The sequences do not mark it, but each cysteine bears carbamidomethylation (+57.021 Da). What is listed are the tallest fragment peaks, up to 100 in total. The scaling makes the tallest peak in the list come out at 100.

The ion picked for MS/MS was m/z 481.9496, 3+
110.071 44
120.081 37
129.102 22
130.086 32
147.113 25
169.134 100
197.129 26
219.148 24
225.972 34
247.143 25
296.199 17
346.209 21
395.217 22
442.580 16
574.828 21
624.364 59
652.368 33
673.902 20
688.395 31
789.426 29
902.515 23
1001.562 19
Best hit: PVVFVLHSFLSAK
Match confidence: firm, 99%
Other possibilities: none close
Chemical formula: C71H110N16O16; Calculated mass: 1442.8286 Da; Precursor error: -1.1 ppm; Matched intensity: 82%; Observed mass: 1442.827 Da; Stretches of unproven order: F4-V5, S8-A12
Fragment annotation:
H immonium 110.07
F immonium 120.08
y1-H2O 129.10
y1-NH3 130.09
y1 147.11
a2 169.13
b2 197.13
int(VF-CO) 219.15
int(VF) 247.14
b3 296.20
y7++ 395.22
y10++ 574.83
y11++ 624.36
y6 652.37
y12++ 673.90
y7 789.43
y8 902.52

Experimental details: Source organism: Scophthalmus maximus. Experimental condition: material: liver lipid droplets; time: 48 hours post-injection; treatment: PBS injection (control). Proteins were digested with trypsin. Mass spectrometer Q Exactive HF, fragmentation HCD.